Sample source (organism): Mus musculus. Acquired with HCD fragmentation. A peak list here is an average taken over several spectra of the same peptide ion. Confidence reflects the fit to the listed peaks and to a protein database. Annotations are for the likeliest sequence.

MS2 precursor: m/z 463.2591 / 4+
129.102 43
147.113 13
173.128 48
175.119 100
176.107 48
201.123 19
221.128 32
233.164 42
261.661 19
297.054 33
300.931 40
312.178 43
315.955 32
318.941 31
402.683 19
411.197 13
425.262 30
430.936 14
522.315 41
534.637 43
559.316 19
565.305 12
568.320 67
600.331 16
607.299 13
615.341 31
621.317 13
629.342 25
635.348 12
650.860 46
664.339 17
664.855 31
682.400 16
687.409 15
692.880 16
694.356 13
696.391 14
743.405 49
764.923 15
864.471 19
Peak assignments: 175.12 = y_1 +R; 312.18 = y_2 +H; 425.26 = y_3 +L; 522.32 = y_4 +P; 261.66 = y_4²⁺; 864.47 = y_8; 559.32 = y_10²⁺ +PR; 534.64 = y_14³⁺; 568.32 = y_15³⁺ +T; 629.34 = b_11²⁺; 664.86 = b_12²⁺ +A; 692.88 = y_12-NH3²⁺; 743.41 = y_13-NH3²⁺; 221.13 = a_2; 173.13 = int. TV-CO; 201.12 = int. TV
Top candidate: FTVTQRPRPSSAPLHR (0.99)
Modifications: none
Share of listed intensity explained: 52%
Order not shown by the fragments: V3-R6, P7-R8, P9-S11